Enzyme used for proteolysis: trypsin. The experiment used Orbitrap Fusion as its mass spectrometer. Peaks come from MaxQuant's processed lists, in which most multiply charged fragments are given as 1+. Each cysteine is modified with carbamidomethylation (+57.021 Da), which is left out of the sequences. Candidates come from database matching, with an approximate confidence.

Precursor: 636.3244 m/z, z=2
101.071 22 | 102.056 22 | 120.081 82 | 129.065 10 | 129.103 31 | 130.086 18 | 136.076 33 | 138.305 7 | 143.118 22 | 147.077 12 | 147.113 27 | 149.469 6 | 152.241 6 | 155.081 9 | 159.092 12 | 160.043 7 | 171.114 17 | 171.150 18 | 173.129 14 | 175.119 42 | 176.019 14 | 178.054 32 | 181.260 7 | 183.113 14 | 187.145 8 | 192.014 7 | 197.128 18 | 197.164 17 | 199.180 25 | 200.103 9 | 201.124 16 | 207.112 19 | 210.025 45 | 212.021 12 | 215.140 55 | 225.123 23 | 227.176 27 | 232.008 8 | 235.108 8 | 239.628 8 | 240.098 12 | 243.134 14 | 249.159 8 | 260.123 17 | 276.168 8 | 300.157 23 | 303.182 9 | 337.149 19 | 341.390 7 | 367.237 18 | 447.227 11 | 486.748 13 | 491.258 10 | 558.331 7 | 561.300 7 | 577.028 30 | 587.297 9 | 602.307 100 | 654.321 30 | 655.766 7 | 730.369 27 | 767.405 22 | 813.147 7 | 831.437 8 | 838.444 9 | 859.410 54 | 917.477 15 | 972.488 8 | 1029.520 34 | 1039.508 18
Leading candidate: ELGLEQPAMQR, 0.99
Mods: none
Explained intensity: 35%
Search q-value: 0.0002
Neutral mass: 1270.634 Da
Order taken from the database: E1-L2
Peak labels: [(101.071, "immonium Q"), (102.056, "a(1)"), (175.119, "y(1)"), (215.140, "a(2)"), (225.123, "b(2)-H2O"), (243.134, "b(2)"), (300.157, "b(3)"), (303.182, "y(2)"), (486.748, "y(8)^2"), (602.307, "y(5)"), (730.369, "y(6)"), (767.405, "b(7)"), (838.444, "b(8)"), (859.410, "y(7)"), (972.488, "y(8)"), (1029.520, "y(9)")]